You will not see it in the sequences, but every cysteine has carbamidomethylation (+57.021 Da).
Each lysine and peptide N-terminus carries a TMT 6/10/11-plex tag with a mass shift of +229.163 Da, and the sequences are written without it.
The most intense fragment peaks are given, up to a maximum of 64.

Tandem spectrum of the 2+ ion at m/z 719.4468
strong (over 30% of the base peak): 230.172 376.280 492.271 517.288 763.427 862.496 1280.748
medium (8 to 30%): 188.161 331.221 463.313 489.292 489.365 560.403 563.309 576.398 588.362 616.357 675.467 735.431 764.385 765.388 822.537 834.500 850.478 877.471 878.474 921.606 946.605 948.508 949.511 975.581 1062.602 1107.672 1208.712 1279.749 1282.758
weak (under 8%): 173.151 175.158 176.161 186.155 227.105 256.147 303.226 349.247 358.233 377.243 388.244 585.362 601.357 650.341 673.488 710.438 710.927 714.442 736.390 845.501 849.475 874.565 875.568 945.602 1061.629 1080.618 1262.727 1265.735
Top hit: TGEVFVLSK
How sure: very high
Modified residues: only the fixed ones
Calculated monoisotopic mass: 1436.8645 Da
Precursor error: +10.1 ppm
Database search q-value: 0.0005
From protein: Elongation factor Tu (tuf, B8G1W4)
Species: Desulfitobacterium hafniense
Specificity: one end was not made by the enzyme
Order not fixed by the main ion series: none
Peak labels: 376.28 (y1) | 463.31 (y2) | 576.40 (y3) | 675.47 (y4) | 822.54 (y5) | 921.61 (y6) | 1107.67 (y8) | 331.22 (b1) | 388.24 (b2) | 517.29 (b3) | 616.36 (b4) | 763.43 (b5) | 862.50 (b6) | 975.58 (b7) | 303.23 (a1) | 489.29 (a3) | 588.36 (a4) | 735.43 (a5) | 834.50 (a6) | 710.44 (p-H2O^2+) | 710.93 (p-NH3^2+) | 230.17 (tag ion)

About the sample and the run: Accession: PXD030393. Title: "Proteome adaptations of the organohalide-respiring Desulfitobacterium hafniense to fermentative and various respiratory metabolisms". Sample source (organism): Desulfitobacterium hafniense DCB-2. Recorded for this sample: strain: DCB-2; material: cells; extract: OFF-Gel peptide fraction; fraction: 07. Proteins were digested with trypsin. Spectra from Orbitrap Fusion Lumos, fragmentation method HCD.